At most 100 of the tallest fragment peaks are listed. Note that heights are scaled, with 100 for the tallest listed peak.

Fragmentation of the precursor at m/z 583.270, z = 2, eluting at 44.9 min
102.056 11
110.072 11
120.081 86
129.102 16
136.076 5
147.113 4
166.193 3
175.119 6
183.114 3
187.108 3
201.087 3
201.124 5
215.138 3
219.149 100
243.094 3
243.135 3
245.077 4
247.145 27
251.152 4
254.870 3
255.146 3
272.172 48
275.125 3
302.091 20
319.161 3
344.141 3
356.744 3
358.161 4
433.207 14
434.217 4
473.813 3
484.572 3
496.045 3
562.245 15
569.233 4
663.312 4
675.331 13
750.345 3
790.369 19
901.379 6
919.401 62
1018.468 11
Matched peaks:
| m/z | ion |
|---|---|
| 147.11 | y1 +K |
| 319.16 | y3 +GD |
| 433.21 | y4 +N |
| 562.25 | y5 +E |
| 675.33 | y6 +I |
| 919.40 | y8 +ED |
| 1018.47 | y9 +V |
| 247.15 | b2 +FV |
| 129.10 | y1-18 |
| 219.15 | a2 |
| 215.14 | internal IE-28 |
| 243.14 | internal IE |
| 245.08 | internal ED |
| 358.16 | internal EDI |
| 102.06 | imm E |
| 120.08 | imm F |
Interpretation: FVEDIENGDK (confidence 99%)
PTMs: none
Monoisotopic mass: 1164.5299 Da
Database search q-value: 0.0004
From protein: Probable receptor-like protein kinase At3g17420 (At3g17420, Q9LRP3)
Protein positions: 90-99
Protein's organism: Arabidopsis thaliana
Measured neutral mass: 1164.525 Da

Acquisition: Sample source (organism): Arabidopsis thaliana. The sample: strain: Columbia-0; genotype: wild type. Peptides were produced with trypsin as the protease. The measurements used Q Exactive HF as the mass spectrometer and HCD for fragmentation.